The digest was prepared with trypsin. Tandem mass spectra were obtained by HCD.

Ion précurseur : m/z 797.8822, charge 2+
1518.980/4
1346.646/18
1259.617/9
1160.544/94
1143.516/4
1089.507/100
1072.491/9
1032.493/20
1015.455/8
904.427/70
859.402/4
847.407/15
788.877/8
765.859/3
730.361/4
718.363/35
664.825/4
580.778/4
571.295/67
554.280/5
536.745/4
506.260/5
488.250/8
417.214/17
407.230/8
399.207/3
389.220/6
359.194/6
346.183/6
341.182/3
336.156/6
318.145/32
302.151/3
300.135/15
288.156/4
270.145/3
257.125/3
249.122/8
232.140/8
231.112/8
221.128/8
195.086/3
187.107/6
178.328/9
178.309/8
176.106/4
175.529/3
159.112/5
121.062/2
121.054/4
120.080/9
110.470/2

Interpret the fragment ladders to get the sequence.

The precursor ion (m/z 797.8822, charge 2+) has a neutral mass of 1593.750 Da.

Reading from the C-terminal end, the y series starts at water plus a proton (19.018):
y2 232.140: +213.122 = a gap (could be G + R, or N + V, in either order)
y3 346.183: +114.043 = N
y5 571.295: +225.112 = a gap (could be P + Q, in either order)
y6 718.363: +147.068 = F
y7 847.407: +129.044 = E
y8 904.427: +57.020 = G
y9 1032.493: +128.066 = Q
y10 1089.507: +57.014 = G
y11 1160.544: +71.037 = A
y12 1259.617: +99.073 = V
y13 1346.646: +87.029 = S
Delta mass, final y ion to intact peptide (MH+): 248.11 = a gap (could be F + T, in either order)

The b-ion series, read from the N-terminus, with a start of 1.007 (one proton):
b2 249.122: +248.115 = a gap (could be F + T, in either order)
b3 336.156: +87.034 = S
b5 506.260: +170.104 = a gap (could be A + V, or G + L/I, in either order)

Reading, N- to C-terminus: [248.115]SVAGQGEF[225.112]N[213.122] (unresolved stretches are given as masses).

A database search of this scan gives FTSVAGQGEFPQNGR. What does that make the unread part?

248.115: FT, 248.116 by calculation
225.112: PQ, 225.111 by calculation
213.122: GR, 213.123 by calculation
Its calculated mass is 1593.754 Da, and the precursor gives 1593.750.

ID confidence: secure
Peaks accounted for:
232.140 → y2 +GR
346.183 → y3 +N
571.295 → y5 +PQ
718.363 → y6 +F
847.407 → y7 +E
904.427 → y8 +G
1032.493 → y9 +Q
1089.507 → y10 +G
1160.544 → y11 +A
580.778 → y11^2
1259.617 → y12 +V
1346.646 → y13 +S
249.122 → b2 +FT
336.156 → b3 +S
506.260 → b5 +VA
1015.455 → y9-NH3
536.745 → y10-NH3^2
1143.516 → y11-NH3
664.825 → y13-H2O^2
231.112 → b2-H2O
318.145 → b3-H2O
417.214 → b4-H2O
488.250 → b5-H2O
859.402 → b9-H2O
221.128 → a2
788.877 → parent-H2O^2
159.112 → SV-CO internal
187.107 → SV internal
257.125 → AGQ internal
270.145 → TSV-H2O internal
288.156 → TSV internal
359.194 → TSVA internal
120.080 → F immonium